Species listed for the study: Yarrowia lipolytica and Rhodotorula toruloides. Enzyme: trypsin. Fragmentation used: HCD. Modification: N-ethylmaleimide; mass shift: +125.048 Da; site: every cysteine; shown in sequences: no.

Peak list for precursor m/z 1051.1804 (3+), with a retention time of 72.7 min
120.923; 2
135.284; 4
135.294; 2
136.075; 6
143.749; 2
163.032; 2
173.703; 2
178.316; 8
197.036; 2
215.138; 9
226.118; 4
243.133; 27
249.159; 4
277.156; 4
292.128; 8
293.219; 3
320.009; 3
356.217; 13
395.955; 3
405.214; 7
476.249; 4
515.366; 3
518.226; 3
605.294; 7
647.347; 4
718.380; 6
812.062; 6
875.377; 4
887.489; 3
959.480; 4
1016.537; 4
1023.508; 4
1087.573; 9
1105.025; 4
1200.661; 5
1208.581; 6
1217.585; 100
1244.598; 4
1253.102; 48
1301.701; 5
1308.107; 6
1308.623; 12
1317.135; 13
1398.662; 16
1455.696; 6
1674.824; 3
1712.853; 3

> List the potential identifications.
IEIYQAPQYELEDEETLAENEEIVRK, 0.99

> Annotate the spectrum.
m/z 136.075: immonium Y
m/z 215.138: a2
m/z 226.118: internal PQ
m/z 243.133: b2
m/z 249.159: internal IY-28
m/z 277.156: internal IY
m/z 292.128: internal YQ
m/z 356.217: b3
m/z 405.214: internal IYQ
m/z 476.249: internal IYQA
m/z 515.366: y4
m/z 518.226: internal PQYE
m/z 647.347: b5
m/z 718.380: b6
m/z 887.489: y7
m/z 1016.537: y8
m/z 1023.508: y17^2
m/z 1087.573: y9
m/z 1105.025: y18^2
m/z 1200.661: y10
m/z 1208.581: y20-18^2
m/z 1217.585: y20^2
m/z 1244.598: y21-17^2
m/z 1253.102: y21^2
m/z 1301.701: y11
m/z 1308.107: y22-18^2
m/z 1308.623: y22-17^2
m/z 1317.135: y22^2
m/z 1398.662: y23^2
m/z 1674.824: y14

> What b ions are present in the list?
b2, b3, b5 and b6.